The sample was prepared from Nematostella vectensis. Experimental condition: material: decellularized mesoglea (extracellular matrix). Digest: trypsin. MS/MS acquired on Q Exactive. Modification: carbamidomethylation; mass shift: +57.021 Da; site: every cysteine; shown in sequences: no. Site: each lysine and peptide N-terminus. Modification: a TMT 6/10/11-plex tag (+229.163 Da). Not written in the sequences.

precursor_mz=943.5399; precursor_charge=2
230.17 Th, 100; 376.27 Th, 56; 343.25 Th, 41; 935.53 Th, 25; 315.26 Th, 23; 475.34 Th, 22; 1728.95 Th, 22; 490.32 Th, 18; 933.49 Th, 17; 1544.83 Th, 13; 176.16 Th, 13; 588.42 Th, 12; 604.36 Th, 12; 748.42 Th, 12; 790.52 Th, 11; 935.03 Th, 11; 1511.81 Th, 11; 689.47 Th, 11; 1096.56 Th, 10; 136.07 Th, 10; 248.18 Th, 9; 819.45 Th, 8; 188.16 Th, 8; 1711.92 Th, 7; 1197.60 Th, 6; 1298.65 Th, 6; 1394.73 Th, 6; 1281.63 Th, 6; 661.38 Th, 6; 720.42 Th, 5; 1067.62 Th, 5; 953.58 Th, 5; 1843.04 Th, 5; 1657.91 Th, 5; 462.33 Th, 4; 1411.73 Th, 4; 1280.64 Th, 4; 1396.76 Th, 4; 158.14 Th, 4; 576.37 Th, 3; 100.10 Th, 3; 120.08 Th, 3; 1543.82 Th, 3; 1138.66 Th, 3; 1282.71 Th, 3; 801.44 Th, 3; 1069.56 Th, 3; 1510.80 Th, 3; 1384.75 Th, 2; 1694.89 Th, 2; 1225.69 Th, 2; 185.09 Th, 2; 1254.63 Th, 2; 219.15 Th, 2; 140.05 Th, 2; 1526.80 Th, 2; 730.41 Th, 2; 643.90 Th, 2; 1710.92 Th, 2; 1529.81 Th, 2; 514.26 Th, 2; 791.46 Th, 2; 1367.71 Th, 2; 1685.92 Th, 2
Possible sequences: {"LFNGSANYTTLVK": "secure, 99%"}
PTMs: only the fixed ones
Elemental formula: C81[13C]8H142N18[15N]2O24
Calculated mass: 1885.0715 Da
Mass error: -3.3 ppm
Intensity explained: 73%
Bond coverage: 12 of 12
Species: Nematostella vectensis
Residues the ladder does not order: none
Identified fragments:
230.17 Th, 100 [tag ion]; 376.27 Th, 56 [y1]; 343.25 Th, 41 [b1]; 935.53 Th, 25 [?]; 315.26 Th, 23 [a1]; 475.34 Th, 22 [y2]; 1728.95 Th, 22 [?]; 490.32 Th, 18 [b2]; 933.49 Th, 17 [b7]; 1544.83 Th, 13 [?]; 176.16 Th, 13 [?]; 588.42 Th, 12 [y3]; 604.36 Th, 12 [b3]; 748.42 Th, 12 [b5]; 790.52 Th, 11 [y5]; 935.03 Th, 11 [?]; 1511.81 Th, 11 [?]; 689.47 Th, 11 [y4]; 1096.56 Th, 10 [b8]; 136.07 Th, 10 [imm Y]; 248.18 Th, 9 [?]; 819.45 Th, 8 [b6]; 188.16 Th, 8 [?]; 1711.92 Th, 7 [?]; 1197.60 Th, 6 [b9]; 1298.65 Th, 6 [b10]; 1394.73 Th, 6 [?]; 1281.63 Th, 6 [b10-NH3]; 661.38 Th, 6 [b4]; 720.42 Th, 5 [a5]; 1067.62 Th, 5 [y7]; 953.58 Th, 5 [y6]; 1843.04 Th, 5 [?]; 1657.91 Th, 5 [?]; 462.33 Th, 4 [a2]; 1411.73 Th, 4 [b11]; 1280.64 Th, 4 [b10-H2O]; 1396.76 Th, 4 [y11]; 158.14 Th, 4 [?]; 576.37 Th, 3 [a3]; 100.10 Th, 3 [?]; 120.08 Th, 3 [imm F]; 1543.82 Th, 3 [y12]; 1138.66 Th, 3 [y8]; 1282.71 Th, 3 [y10]; 801.44 Th, 3 [b6-H2O]; 1069.56 Th, 3 [?]; 1510.80 Th, 3 [b12]; 1384.75 Th, 2 [?]; 1694.89 Th, 2 [?]; 1225.69 Th, 2 [y9]; 185.09 Th, 2 [?]; 1254.63 Th, 2 [?]; 219.15 Th, 2 [?]; 140.05 Th, 2 [?]; 1526.80 Th, 2 [y12-NH3]; 730.41 Th, 2 [b5-H2O]; 643.90 Th, 2 [?]; 1710.92 Th, 2 [?]; 1529.81 Th, 2 [?]; 514.26 Th, 2 [?]; 791.46 Th, 2 [a6]; 1367.71 Th, 2 [?]; 1685.92 Th, 2 [?]